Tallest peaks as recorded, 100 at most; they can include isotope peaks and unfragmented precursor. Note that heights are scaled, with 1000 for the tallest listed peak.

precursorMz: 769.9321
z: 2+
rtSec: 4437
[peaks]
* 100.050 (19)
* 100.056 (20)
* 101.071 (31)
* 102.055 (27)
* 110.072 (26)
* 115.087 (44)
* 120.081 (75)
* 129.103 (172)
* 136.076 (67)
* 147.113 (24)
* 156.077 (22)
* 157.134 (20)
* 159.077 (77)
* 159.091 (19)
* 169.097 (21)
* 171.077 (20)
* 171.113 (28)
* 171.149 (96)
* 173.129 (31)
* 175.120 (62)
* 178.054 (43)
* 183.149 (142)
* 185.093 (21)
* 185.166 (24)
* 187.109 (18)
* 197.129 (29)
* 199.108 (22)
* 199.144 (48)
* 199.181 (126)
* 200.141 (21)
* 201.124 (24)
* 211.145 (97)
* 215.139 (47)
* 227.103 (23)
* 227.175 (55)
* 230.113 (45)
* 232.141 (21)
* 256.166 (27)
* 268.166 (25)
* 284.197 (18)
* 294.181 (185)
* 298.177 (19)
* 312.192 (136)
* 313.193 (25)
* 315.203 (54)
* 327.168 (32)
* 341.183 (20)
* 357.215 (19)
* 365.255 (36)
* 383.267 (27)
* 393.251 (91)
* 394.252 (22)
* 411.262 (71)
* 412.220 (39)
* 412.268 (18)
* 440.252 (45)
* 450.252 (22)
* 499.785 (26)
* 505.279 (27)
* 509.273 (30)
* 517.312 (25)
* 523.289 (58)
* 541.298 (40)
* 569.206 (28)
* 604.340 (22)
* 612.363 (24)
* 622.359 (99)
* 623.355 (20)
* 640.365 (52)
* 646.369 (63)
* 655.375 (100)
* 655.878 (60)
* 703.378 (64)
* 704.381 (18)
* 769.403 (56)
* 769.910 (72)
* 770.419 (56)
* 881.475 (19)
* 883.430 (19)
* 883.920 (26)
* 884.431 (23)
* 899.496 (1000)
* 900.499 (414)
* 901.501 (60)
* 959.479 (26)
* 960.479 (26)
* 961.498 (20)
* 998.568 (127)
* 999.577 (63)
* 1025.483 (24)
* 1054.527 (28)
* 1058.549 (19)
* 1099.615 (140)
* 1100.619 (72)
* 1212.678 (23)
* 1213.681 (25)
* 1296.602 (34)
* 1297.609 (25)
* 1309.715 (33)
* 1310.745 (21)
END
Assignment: TGAPLTVPVGEATLGR, 99%
Matched intensity: 63%
Bonds covered: 10 of 15
Fragment matches:
899.496,y9
900.499,y9 isotope
294.181,int(PLT-H2O)
183.149,int(PL-CO)
1099.615,y11
312.192,int(PLT)
998.568,y10
655.375,y13++
622.359,b7-H2O
211.145,int(PL)
159.077,b2
1100.619,y11 isotope
411.262,int(PLTV)
703.378,y7
646.369,y13-H2O++
999.577,y10 isotope
175.120,y1
655.878,y13++ isotope
901.501,y9 2nd isotope
523.289,b6-H2O
640.365,b7
215.139,int(LT)
440.252,b5
230.113,b3
541.298,b6
327.168,b4
173.129,int(TV-CO)
197.129,int(VP)
171.113,int(LG)
102.055,immonium E
499.785,y10++
313.193,int(PLT) isotope
517.312,y5
201.124,int(TV)
450.252,y9++
232.141,y2
169.097,int(AP)
298.177,int(TVP)
704.381,y7 isotope
412.268,int(PLTV) isotope

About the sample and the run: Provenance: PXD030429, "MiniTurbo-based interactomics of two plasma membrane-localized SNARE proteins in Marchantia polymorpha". The origin of the sample is Marchantia polymorpha. The protease used was trypsin. Fragmentation was carried out by HCD, with Q Exactive as the instrument.